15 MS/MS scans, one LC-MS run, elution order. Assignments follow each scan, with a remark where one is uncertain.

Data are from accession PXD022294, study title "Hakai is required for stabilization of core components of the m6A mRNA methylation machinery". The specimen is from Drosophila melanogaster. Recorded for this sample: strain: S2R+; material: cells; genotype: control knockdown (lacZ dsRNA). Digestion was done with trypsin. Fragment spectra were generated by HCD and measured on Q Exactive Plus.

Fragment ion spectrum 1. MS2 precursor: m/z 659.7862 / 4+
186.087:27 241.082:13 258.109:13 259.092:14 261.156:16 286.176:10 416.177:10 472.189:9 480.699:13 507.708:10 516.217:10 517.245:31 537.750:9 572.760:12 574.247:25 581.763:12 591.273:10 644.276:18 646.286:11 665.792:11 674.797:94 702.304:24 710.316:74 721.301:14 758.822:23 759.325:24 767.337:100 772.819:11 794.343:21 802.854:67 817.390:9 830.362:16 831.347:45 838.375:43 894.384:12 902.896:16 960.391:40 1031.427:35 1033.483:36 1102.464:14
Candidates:
* KDNSEQEEAANAGEEPSKSEDNEK selected as M+1 - secure
Ions assigned: 186.087 -> AN internal, 241.082 -> EE-H2O internal, 258.109 -> EQ internal, 259.092 -> EE internal, 416.177 -> b7++, 472.189 -> b8-NH3++, 480.699 -> b8++, 507.708 -> b9-NH3++, 516.217 -> b9++, 517.245 -> y9++, 572.760 -> y10-H2O++, 574.247 -> b5, 581.763 -> y10++, 644.276 -> b12++, 646.286 -> y11++, 665.792 -> y12-H2O++, 674.797 -> y12++, 702.304 -> b6, 710.316 -> y13++, 721.301 -> y6, 758.822 -> y14-NH3++, 759.325 -> y14-NH3++ M+1, 767.337 -> y14++, 794.343 -> y15-NH3++, 802.854 -> y15++, 831.347 -> b7, 838.375 -> y16++, 894.384 -> y17-NH3++, 902.896 -> y17++, 960.391 -> b8, 1031.427 -> b9, 1033.483 -> y9, 1102.464 -> b10

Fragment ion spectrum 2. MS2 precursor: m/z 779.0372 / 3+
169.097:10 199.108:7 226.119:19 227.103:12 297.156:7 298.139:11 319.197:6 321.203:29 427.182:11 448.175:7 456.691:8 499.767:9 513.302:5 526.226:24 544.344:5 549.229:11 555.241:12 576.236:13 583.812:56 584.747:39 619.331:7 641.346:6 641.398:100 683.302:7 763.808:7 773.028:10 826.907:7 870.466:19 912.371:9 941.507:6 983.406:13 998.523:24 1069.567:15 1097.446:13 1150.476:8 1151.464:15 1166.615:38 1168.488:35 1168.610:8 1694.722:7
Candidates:
* PEAEQQNDANAPAGAGGDPPKTAK selected as M+1 - secure
Ions assigned: 169.097 -> AP internal, 199.108 -> a2, 226.119 -> PAG internal, 227.103 -> b2, 297.156 -> APAG internal, 298.139 -> b3, 319.197 -> y3, 321.203 -> y6++, 427.182 -> b4, 499.767 -> y11++, 544.344 -> y5, 555.241 -> b5, 583.812 -> y13++, 619.331 -> y14++, 641.398 -> y6, 683.302 -> b6, 773.028 -> precursor-NH3+++, 870.466 -> y9, 912.371 -> b8, 941.507 -> y10, 983.406 -> b9, 998.523 -> y11, 1069.567 -> y12, 1097.446 -> b10, 1150.476 -> b11-H2O, 1151.464 -> b11-NH3, 1166.615 -> y13, 1168.488 -> b11

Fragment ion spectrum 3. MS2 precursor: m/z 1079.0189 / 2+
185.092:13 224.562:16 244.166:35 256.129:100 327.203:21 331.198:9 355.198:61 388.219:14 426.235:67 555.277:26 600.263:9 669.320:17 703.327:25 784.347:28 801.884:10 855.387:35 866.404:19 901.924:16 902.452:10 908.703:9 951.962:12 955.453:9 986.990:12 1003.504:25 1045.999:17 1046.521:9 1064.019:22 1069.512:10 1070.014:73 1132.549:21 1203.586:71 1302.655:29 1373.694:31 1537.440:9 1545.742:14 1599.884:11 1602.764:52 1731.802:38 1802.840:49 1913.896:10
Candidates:
* [Delta:H(2)C(2)]-SAAVAEGGDAVAETAKGEEGSPK - probable
Ions assigned: 185.092 -> b2, 244.166 -> y2, 256.129 -> b3, 327.203 -> a4, 331.198 -> y3, 355.198 -> b4, 388.219 -> y4, 426.235 -> b5, 555.277 -> b6, 669.320 -> b8, 703.327 -> y7, 784.347 -> b9, 801.884 -> y17++, 855.387 -> b10, 866.404 -> y18++, 901.924 -> y19++, 902.452 -> y9, 1003.504 -> y10, 1070.014 -> precursor-H2O++, 1132.549 -> y11, 1203.586 -> y12, 1302.655 -> y13, 1373.694 -> y14, 1545.742 -> y16, 1602.764 -> y17, 1731.802 -> y18, 1802.840 -> y19

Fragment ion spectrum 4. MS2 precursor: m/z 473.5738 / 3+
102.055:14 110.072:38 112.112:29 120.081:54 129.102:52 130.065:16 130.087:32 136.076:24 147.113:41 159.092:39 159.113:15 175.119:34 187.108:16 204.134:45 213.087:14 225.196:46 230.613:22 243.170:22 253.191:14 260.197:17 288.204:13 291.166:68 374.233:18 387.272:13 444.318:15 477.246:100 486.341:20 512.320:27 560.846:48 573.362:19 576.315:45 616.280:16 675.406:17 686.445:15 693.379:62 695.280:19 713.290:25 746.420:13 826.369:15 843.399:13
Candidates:
* [Acetyl]-QYHTTGLVWSGK - uncertain
Ions assigned: 110.072 -> immonium H, 129.102 -> y1-H2O, 130.087 -> y1-NH3, 136.076 -> immonium Y, 147.113 -> y1, 159.092 -> immonium W, 187.108 -> y2-NH3, 204.134 -> y2, 230.613 -> y4-NH3++, 291.166 -> y3, 477.246 -> y4, 576.315 -> y5, 713.290 -> b6-NH3, 746.420 -> y7, 826.369 -> b7-NH3, 843.399 -> b7

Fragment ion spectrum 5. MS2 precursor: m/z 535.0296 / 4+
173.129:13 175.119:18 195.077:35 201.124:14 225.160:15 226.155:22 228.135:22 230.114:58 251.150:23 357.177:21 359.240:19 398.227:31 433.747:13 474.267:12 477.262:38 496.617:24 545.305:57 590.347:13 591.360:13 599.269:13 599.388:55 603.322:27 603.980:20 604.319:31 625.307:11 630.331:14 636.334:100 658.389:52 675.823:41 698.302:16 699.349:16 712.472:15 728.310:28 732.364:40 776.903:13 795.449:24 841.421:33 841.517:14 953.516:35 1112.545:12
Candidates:
* TQPKEEDELISAHIADAIR selected as M+1 - secure
Ions assigned: 173.129 -> IS-CO internal, 175.119 -> y1, 201.124 -> IS internal, 226.155 -> PK internal, 228.135 -> b4++, 230.114 -> b2, 251.150 -> HI internal, 357.177 -> b6++, 359.240 -> y3, 398.227 -> y7++, 433.747 -> y8++, 474.267 -> y4, 477.262 -> y9++, 545.305 -> y5, 590.347 -> y11++, 599.269 -> PKEED internal, 603.980 -> y16+++, 604.319 -> y16+++ M+1, 636.334 -> y17+++, 658.389 -> y6, 728.310 -> PKEEDE internal, 776.903 -> y14++, 795.449 -> y7, 841.421 -> y15++, 953.516 -> y9

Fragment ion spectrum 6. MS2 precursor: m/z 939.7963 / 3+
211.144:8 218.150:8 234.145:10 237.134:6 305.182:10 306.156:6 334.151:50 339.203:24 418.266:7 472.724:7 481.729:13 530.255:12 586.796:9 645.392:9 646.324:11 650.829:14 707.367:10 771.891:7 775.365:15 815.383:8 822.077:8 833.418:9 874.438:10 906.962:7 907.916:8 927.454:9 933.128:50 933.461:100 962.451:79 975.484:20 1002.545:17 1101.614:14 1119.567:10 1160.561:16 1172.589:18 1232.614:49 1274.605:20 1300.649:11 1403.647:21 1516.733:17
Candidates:
* RPAQM[Oxidation]QSFPLQLENGQTVEC[Nethylmaleimide]TVAK selected as M+1 - secure
Ions assigned: 211.144 -> PL internal, 218.150 -> y2, 237.134 -> b2-NH3, 339.203 -> PLQ internal, 418.266 -> y4, 472.724 -> b8-H2O++, 481.729 -> b8++, 530.255 -> b9++, 586.796 -> b10++, 646.324 -> y5, 650.829 -> b11++, 707.367 -> b12++, 771.891 -> b13++, 775.365 -> y6, 815.383 -> b7, 874.438 -> y7, 933.461 -> precursor-H2O+++, 962.451 -> b8, 975.484 -> y8, 1160.561 -> y10, 1172.589 -> b10, 1274.605 -> y11, 1300.649 -> b11, 1403.647 -> y12, 1516.733 -> y13

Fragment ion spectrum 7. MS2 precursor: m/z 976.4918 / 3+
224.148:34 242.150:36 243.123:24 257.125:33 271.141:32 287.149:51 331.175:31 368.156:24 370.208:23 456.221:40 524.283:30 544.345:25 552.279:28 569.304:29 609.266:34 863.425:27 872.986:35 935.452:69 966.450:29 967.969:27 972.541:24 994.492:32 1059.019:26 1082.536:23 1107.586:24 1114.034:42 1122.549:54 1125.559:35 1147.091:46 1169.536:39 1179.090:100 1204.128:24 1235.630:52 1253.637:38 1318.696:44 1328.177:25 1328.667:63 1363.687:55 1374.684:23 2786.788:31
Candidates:
* AQANAIIQQQLLQQHAGENLFGGNM[Oxidation]SK selected as M+2 - probable
Ions assigned: 242.150 -> IQ internal, 257.125 -> QQ internal, 271.141 -> b3, 368.156 -> b4-NH3, 370.208 -> IQQ internal, 456.221 -> b5, 552.279 -> b6-NH3, 569.304 -> b6, 609.266 -> y6, 966.450 -> y9-NH3, 994.492 -> y18++, 1114.034 -> y20-NH3++, 1122.549 -> y20++, 1147.091 -> y21-CH4SO++, 1169.536 -> y11, 1179.090 -> y21++, 1235.630 -> y22++, 1328.177 -> y24++, 1363.687 -> y25++

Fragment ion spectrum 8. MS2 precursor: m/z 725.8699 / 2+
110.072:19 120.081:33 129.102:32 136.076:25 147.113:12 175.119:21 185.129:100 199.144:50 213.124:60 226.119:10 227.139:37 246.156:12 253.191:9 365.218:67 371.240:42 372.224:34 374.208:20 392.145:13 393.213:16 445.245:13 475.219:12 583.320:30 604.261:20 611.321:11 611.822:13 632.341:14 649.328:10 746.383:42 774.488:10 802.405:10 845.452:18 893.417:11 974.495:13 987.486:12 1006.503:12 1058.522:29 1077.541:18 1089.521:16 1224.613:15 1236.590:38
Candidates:
* [Acetyl]-ALFALM[Oxidation]NPYPQK - favoured
Ions assigned: 120.081 -> immonium F, 129.102 -> y1-H2O, 136.076 -> immonium Y, 147.113 -> y1, 199.144 -> a2, 227.139 -> b2, 372.224 -> y3, 374.208 -> b3, 445.245 -> b4, 632.341 -> y5, 746.383 -> y6, 893.417 -> y7, 1006.503 -> y8, 1077.541 -> y9, 1224.613 -> y10

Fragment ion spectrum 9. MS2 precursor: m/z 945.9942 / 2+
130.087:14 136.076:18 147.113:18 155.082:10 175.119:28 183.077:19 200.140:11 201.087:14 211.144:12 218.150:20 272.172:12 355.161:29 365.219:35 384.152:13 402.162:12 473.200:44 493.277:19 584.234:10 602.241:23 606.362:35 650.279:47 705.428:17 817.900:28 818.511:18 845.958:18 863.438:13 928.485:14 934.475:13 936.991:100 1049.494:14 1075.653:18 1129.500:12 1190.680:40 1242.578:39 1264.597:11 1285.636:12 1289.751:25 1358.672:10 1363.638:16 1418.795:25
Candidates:
* [Acetyl]-ASSNAEVDEKLVLQFAK - probable
Ions assigned: 130.087 -> y1-NH3, 147.113 -> y1, 183.077 -> b2-H2O, 200.140 -> y2-H2O, 201.087 -> b2, 218.150 -> y2, 365.219 -> y3, 384.152 -> b4-H2O, 402.162 -> b4, 473.200 -> b5, 493.277 -> y4, 584.234 -> b6-H2O, 602.241 -> b6, 606.362 -> y5, 705.428 -> y6, 818.511 -> y7, 845.958 -> y15++, 936.991 -> precursor-H2O++, 1075.653 -> y9, 1190.680 -> y10, 1285.636 -> b12, 1289.751 -> y11, 1418.795 -> y12

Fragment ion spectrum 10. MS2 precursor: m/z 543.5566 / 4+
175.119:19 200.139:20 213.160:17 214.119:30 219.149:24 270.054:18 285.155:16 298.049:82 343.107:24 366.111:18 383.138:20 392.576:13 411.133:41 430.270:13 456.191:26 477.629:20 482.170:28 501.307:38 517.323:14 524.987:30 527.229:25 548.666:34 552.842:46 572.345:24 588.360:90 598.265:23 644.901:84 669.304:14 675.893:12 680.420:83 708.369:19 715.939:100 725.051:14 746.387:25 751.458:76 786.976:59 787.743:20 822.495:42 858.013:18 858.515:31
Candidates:
* C[Nethylmaleimide]NLAAAAAALAAHKLNRPIR selected as M+1 - secure
Ions assigned: 175.119 -> y1, 214.119 -> AAA internal, 285.155 -> AAAA internal, 343.107 -> b2, 392.576 -> y10+++, 430.270 -> y11+++, 456.191 -> b3, 477.629 -> y13+++, 501.307 -> y14+++, 517.323 -> y8++, 524.987 -> y15+++, 527.229 -> b4, 548.666 -> y16+++, 552.842 -> y9++, 572.345 -> y17+++, 588.360 -> y10++, 598.265 -> b5, 644.901 -> y11++, 669.304 -> b6, 680.420 -> y12++, 715.939 -> y13++, 751.458 -> y14++, 786.976 -> y15++, 822.495 -> y16++, 858.013 -> y17++, 858.515 -> y17++ M+1

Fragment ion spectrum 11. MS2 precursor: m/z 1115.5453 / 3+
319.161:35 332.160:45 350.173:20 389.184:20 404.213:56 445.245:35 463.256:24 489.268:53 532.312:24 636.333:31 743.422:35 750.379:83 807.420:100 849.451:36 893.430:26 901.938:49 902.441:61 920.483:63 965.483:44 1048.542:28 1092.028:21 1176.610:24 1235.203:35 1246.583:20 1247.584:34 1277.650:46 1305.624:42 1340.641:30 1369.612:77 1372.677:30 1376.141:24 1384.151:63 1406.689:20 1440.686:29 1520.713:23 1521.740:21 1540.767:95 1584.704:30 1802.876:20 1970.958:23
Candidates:
* FTTLLSSVEQHEPAPANNETQQAVNFGLN[Deamidated]GK selected as M+2 - probable
Ions assigned: 319.161 -> y3, 332.160 -> b3-H2O, 350.173 -> b3, 445.245 -> b4-H2O, 463.256 -> b4, 489.268 -> y5, 636.333 -> y6, 750.379 -> y7, 849.451 -> y8, 893.430 -> y17-NH3++, 901.938 -> y17++, 902.441 -> y17++ M+1, 920.483 -> y9, 1048.542 -> y10, 1176.610 -> y11, 1277.650 -> y12, 1340.641 -> y25++, 1372.677 -> b12, 1384.151 -> y26++, 1406.689 -> y13, 1440.686 -> y27++, 1540.767 -> b14, 1802.876 -> y17, 1970.958 -> y19

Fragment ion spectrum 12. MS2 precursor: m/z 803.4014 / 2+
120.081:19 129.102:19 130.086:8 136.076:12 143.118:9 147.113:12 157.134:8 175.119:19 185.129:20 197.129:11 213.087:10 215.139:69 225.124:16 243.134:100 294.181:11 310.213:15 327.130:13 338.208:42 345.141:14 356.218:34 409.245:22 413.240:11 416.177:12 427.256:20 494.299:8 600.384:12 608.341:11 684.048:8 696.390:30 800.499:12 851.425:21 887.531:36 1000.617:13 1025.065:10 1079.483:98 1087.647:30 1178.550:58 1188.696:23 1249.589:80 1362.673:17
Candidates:
* ELIAVC[Nethylmaleimide]NENSLFK selected as M+1 - secure
Ions assigned: 120.081 -> immonium F, 129.102 -> y1-H2O, 130.086 -> y1-NH3, 147.113 -> y1, 157.134 -> IA-CO internal, 185.129 -> IA internal, 215.139 -> a2, 225.124 -> b2-H2O, 243.134 -> b2, 294.181 -> y2, 338.208 -> b3-H2O, 356.218 -> b3, 409.245 -> b4-H2O, 427.256 -> b4, 494.299 -> y4, 608.341 -> y5, 851.425 -> y7, 1079.483 -> y8, 1178.550 -> y9, 1249.589 -> y10, 1362.673 -> y11

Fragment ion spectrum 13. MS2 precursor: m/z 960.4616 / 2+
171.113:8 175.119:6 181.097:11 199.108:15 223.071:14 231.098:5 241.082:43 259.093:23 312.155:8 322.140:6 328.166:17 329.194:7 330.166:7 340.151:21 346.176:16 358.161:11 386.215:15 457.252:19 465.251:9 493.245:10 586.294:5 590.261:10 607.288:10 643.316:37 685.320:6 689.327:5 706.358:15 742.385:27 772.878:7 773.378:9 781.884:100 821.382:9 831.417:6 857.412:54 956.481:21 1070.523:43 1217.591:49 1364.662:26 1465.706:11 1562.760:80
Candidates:
* [Acetyl]-ESVPTFFNVDVGEAGPGR - probable
Ions assigned: 171.113 -> PT-CO internal, 175.119 -> y1, 181.097 -> PT-H2O internal, 199.108 -> PT internal, 231.098 -> a2, 241.082 -> b2-H2O, 259.093 -> b2, 328.166 -> PTF-H2O internal, 329.194 -> y3, 330.166 -> a3, 340.151 -> b3-H2O, 346.176 -> PTF internal, 358.161 -> b3, 386.215 -> y4, 457.252 -> y5, 493.245 -> PTFF internal, 586.294 -> y6, 607.288 -> PTFFN internal, 643.316 -> y7, 685.320 -> b6-H2O, 706.358 -> PTFFNV internal, 742.385 -> y8, 772.878 -> y15-H2O++, 773.378 -> y15-NH3++, 781.884 -> y15++, 831.417 -> y16++, 857.412 -> y9, 956.481 -> y10, 1070.523 -> y11, 1217.591 -> y12, 1364.662 -> y13, 1465.706 -> y14, 1562.760 -> y15

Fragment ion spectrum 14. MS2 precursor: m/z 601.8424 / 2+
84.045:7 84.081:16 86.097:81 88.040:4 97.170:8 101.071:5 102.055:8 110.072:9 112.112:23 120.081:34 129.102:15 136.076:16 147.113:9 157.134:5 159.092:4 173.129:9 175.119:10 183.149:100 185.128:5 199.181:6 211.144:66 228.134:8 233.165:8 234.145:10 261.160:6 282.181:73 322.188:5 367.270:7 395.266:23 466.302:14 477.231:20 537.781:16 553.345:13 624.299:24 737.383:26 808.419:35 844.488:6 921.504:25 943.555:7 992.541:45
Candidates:
* [Delta:H(2)C(2)]-ALALALFGGESK - probable
Ions assigned: 84.045 -> immonium E-H2O, 84.081 -> immonium K-NH3, 86.097 -> immonium L/I, 102.055 -> immonium E, 120.081 -> immonium F, 129.102 -> y1-H2O, 147.113 -> y1, 157.134 -> LA-CO internal, 183.149 -> a2, 185.128 -> LA internal, 211.144 -> b2, 233.165 -> LF-CO internal, 234.145 -> y2, 261.160 -> LF internal, 282.181 -> b3, 367.270 -> a4, 395.266 -> b4, 466.302 -> b5, 477.231 -> y5, 624.299 -> y6, 737.383 -> y7, 808.419 -> y8, 921.504 -> y9, 992.541 -> y10

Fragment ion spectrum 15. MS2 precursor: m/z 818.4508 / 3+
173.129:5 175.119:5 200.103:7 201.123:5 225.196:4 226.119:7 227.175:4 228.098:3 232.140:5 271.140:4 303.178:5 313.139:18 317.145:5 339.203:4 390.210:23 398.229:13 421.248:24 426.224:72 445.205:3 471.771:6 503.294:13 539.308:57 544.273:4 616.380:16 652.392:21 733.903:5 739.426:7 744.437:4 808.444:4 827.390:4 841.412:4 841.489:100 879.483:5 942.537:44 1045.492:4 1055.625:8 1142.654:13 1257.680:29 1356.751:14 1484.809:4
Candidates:
* IAEILLSSAAQVDSLTPQLISAGR - probable
Ions assigned: 173.129 -> LS-CO internal, 175.119 -> y1, 200.103 -> AQ internal, 201.123 -> LS internal, 226.119 -> PQ internal, 227.175 -> IL internal, 232.140 -> y2, 271.140 -> AAQ internal, 303.178 -> y3, 317.145 -> SSAA internal, 339.203 -> PQL internal, 390.210 -> y4, 421.248 -> y8++, 471.771 -> y9++, 503.294 -> y5, 616.380 -> y6, 733.903 -> y14-H2O++, 744.437 -> y7, 841.489 -> y8, 942.537 -> y9, 1055.625 -> y10, 1142.654 -> y11, 1257.680 -> y12, 1356.751 -> y13, 1484.809 -> y14